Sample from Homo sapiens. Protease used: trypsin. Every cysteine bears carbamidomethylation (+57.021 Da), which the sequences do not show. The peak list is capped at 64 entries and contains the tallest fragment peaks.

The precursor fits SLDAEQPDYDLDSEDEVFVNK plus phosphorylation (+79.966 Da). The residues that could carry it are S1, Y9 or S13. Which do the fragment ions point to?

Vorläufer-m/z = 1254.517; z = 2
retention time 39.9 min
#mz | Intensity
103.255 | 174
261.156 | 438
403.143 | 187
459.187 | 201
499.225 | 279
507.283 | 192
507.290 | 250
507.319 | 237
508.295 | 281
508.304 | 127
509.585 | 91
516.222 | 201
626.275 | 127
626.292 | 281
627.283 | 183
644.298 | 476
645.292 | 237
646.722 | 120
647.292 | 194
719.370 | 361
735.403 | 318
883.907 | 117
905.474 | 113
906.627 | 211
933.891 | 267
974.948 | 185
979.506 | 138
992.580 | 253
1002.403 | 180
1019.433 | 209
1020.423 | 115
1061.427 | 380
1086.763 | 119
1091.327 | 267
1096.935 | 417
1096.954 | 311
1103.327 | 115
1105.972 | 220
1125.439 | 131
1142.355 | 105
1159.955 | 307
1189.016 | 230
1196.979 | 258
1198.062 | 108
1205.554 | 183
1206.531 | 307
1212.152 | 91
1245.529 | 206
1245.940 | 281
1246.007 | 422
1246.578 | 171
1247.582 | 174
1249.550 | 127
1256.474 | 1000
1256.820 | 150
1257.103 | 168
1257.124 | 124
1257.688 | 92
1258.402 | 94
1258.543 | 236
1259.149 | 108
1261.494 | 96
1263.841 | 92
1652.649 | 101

The modified site is S13, giving SLDAEQPDYDLDS[+79.9663]EDEVFVNK. Compatible with b9 at 1019.433 and y10 at 1261.494: S13. Not compatible: Y9. S13 fits b6 at 644.298, y17++ at 1061.427 and y18++ at 1096.954; the alternative, S1, fails to.

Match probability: 0.99
Assigned peaks:
- 261.16: y2
- 507.29: y4
- 516.22: b5
- 626.28: b6-H2O
- 644.30: b6
- 735.40: y6
- 883.91: y15-H3PO4++
- 1002.40: b9-NH3
- 1019.43: b9
- 1061.43: y17++
- 1096.95: y18++
- 1205.55: precursor-H3PO4++
- 1245.53: precursor-H2O++
- 1246.01: precursor-NH3++
- 1261.49: y10
- 1652.65: y13